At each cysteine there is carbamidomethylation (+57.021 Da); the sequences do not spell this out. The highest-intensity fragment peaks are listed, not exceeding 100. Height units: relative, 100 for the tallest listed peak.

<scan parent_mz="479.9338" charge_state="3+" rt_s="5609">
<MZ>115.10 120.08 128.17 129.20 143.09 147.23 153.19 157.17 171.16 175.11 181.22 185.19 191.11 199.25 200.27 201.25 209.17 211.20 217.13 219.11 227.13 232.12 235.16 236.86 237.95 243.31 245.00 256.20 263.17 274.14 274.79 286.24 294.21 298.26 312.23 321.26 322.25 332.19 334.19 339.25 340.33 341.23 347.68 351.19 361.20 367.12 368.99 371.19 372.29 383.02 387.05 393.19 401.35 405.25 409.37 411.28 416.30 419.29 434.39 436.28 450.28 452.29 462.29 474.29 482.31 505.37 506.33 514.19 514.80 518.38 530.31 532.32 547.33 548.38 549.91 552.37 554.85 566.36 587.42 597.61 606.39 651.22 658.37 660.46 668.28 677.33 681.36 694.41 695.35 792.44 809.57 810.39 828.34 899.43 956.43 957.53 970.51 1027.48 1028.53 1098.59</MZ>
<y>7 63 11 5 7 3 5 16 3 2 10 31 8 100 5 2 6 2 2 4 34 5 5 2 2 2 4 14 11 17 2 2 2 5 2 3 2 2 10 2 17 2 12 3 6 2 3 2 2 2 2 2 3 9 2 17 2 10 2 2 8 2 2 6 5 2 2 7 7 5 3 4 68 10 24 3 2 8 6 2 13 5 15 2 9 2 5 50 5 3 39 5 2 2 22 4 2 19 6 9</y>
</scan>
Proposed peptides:
* (ac)-ALLAAFDFPFRK, probability 85%
PTMs: acetylation on the N-terminus
Chemical formula: C71H104N16O16
Precursor mass error: -1.4 ppm
Explained intensity: 63%
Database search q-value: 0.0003
Order not fixed by the main ion series: A1-L2, F10-R11
Ions assigned:
  147.23 y1
  450.28 y3
  547.33 y4
  274.14 y4++
  694.41 y5
  347.68 y5++
  809.57 y6
  405.25 y6++
  956.43 y7
  1027.48 y8
  1098.59 y9
  549.91 y9++
  606.39 y10++
  227.13 b2
  340.33 b3
  411.28 b4
  482.31 b5
  286.24 y2-NH3
  530.31 y4-NH3
  677.33 y5-NH3
  209.17 b2-H2O
  970.51 b9-H2O
  199.25 a2
  120.08 imm(F)
  548.38 y4 13C
  695.35 y5 13C
  810.39 y6 13C
  957.53 y7 13C
  1028.53 y8 13C

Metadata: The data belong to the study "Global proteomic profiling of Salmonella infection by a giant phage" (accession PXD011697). The analysed material came from Salmonella phage SPN3US. Sample conditions: material: cells; medium: M9CA medium with glucose. Enzyme used for proteolysis: trypsin. Measurements were performed with Orbitrap Fusion Lumos as the instrument. Fragments were measured at unit resolution, so match them within 0.5 m/z.